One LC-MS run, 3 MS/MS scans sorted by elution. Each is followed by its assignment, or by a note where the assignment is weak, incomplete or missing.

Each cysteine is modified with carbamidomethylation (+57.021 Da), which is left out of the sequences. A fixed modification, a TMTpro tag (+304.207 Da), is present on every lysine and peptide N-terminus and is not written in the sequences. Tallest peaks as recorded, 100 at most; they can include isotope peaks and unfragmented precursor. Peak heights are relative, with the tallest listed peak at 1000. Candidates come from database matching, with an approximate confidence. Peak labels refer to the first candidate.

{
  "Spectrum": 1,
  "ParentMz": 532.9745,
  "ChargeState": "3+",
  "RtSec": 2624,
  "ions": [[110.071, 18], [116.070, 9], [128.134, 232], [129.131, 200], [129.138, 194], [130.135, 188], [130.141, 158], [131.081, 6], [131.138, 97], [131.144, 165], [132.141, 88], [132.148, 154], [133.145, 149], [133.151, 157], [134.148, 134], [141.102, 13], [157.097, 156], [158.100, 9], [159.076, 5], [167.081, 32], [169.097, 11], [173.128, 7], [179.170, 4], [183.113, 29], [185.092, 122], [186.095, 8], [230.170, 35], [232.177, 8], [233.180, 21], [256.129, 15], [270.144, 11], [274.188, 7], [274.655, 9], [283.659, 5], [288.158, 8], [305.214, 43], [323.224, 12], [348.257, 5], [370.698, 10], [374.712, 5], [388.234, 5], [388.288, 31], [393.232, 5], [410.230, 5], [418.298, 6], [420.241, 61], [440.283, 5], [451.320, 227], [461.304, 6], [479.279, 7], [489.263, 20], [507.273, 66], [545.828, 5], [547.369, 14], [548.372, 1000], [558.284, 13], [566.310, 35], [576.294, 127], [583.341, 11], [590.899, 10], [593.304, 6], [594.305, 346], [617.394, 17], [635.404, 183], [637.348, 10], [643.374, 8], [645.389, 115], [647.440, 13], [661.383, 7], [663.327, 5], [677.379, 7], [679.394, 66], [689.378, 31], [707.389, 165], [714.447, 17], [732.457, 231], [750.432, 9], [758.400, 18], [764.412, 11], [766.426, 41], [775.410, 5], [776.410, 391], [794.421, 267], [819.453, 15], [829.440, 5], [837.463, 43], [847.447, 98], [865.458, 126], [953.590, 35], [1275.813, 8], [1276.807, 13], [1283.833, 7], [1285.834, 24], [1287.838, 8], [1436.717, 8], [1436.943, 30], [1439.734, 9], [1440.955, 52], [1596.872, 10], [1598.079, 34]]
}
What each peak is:
ion	m/z
y1 +K	451.320
y2 +P	548.372
y3 +S	635.404
y4 +P	732.457
y8^2+	545.828
y9^3+ +S	393.232
b1 +D	420.241
b2 +S	507.273
b3 +S	594.305
b4 +L	707.389
b5 +S	794.421
b6 +A	865.458
y3-H2O	617.394
y4-H2O	714.447
b2-H2O	489.263
b3-H2O	576.294
b4-H2O	689.378
b5-H2O	776.410
b6-H2O	847.447
a2	479.279
a3	566.310
a4	679.394
a5	766.426
a6	837.463
internal-SA-CO	131.081
internal-AP-CO	141.102
internal-PS-CO	157.097
internal-SA	159.076
internal-PS-H2O	167.081
internal-AP	169.097
internal-PS	185.092
internal-SAP	256.129
tag ion	305.214
reporter	128.134
reporter	129.131
reporter	129.138
reporter	130.135
reporter	130.141
reporter	131.138
reporter	131.144
reporter	132.141
reporter	132.148
reporter	133.145
reporter	133.151
reporter	134.148
internal-PS-CO 13C	158.100
internal-PS 13C	186.095
Assignment: DSSLSAPSPK (strong, 90%)
Modifications: only the fixed ones
Formula: C57[13C]14H119N13[15N]4O23
Residues the ladder does not order: none

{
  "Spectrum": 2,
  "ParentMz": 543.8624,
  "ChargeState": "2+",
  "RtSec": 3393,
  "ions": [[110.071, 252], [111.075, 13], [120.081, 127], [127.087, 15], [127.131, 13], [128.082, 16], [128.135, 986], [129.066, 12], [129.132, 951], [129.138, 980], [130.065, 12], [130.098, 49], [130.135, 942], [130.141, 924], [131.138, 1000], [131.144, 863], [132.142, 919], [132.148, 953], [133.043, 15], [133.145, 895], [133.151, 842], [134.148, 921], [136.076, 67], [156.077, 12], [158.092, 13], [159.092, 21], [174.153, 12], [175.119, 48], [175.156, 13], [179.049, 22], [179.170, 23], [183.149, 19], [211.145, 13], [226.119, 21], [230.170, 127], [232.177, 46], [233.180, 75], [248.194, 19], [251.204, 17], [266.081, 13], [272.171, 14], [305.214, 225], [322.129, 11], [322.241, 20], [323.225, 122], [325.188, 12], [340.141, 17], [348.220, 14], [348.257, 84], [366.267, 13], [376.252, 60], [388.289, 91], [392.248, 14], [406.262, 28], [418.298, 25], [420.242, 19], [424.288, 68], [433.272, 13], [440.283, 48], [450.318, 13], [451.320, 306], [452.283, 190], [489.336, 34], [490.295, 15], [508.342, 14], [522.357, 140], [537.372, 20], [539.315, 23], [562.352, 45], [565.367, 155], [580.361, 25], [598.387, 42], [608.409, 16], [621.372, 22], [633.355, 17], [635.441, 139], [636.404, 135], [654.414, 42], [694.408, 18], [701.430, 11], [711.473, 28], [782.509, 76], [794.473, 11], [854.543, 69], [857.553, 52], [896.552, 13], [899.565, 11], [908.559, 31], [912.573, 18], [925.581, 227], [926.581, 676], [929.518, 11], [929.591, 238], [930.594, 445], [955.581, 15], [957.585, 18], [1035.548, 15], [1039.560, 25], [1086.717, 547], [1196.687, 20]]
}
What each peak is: none made
Assignment: unidentified

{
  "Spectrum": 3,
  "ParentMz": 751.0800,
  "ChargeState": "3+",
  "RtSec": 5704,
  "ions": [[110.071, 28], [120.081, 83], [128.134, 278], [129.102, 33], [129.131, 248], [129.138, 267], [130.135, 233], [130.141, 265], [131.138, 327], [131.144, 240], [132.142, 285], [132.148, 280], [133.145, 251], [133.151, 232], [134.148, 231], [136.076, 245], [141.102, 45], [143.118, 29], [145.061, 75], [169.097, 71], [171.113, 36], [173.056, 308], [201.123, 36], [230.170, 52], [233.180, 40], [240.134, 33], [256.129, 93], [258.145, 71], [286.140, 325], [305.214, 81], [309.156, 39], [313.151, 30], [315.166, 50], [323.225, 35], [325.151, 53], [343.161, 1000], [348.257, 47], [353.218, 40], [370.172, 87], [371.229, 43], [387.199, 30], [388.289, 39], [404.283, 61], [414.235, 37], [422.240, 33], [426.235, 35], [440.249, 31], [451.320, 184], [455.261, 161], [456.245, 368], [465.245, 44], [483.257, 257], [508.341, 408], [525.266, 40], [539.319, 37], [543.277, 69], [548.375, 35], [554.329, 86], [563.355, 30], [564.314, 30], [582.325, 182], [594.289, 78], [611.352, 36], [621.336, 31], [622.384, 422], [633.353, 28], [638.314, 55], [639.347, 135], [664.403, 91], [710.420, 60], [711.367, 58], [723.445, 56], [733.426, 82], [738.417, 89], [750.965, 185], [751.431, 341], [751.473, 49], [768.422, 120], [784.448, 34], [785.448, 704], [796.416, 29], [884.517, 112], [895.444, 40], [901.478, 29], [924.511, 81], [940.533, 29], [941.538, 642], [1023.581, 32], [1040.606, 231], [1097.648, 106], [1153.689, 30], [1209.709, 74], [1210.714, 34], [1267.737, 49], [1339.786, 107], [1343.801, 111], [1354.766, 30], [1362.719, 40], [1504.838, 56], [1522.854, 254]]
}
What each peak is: none made
Assignment: unknown

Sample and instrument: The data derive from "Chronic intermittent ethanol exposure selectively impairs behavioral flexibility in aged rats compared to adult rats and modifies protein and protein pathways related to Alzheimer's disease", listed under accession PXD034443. Taxon: Rattus norvegicus. Sample conditions: material: hippocampus; time: aged (70 weeks old at start); tmt mix: ethanol gavage and water gavage rats; fraction: 1. Proteins were proteolysed with trypsin. Acquired on Q Exactive HF.